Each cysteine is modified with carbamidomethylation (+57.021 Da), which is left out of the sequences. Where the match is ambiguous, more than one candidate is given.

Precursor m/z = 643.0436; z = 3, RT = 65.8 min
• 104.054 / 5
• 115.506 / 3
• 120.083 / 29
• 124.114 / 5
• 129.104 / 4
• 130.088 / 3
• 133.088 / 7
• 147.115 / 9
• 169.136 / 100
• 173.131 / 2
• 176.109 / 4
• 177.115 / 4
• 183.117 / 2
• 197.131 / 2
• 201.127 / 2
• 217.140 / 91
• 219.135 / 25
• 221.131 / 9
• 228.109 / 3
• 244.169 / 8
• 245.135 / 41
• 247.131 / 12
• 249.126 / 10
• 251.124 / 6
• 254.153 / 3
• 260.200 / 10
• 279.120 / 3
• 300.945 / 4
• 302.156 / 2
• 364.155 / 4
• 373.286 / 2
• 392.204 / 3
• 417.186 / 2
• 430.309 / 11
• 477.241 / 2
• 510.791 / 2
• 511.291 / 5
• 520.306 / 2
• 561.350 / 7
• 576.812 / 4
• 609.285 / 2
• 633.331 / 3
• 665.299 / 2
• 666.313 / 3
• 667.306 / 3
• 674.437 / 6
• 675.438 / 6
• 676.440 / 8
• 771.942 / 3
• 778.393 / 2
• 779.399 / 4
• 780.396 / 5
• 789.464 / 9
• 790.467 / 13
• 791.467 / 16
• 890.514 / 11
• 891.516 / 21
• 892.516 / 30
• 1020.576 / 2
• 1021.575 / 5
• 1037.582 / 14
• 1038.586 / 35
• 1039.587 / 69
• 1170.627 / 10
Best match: no peptide assigned

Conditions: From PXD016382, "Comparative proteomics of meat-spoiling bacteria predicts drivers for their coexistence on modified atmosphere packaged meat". Enzyme used for proteolysis: trypsin. Fragmentation was carried out by HCD, with Q Exactive HF-X as the instrument.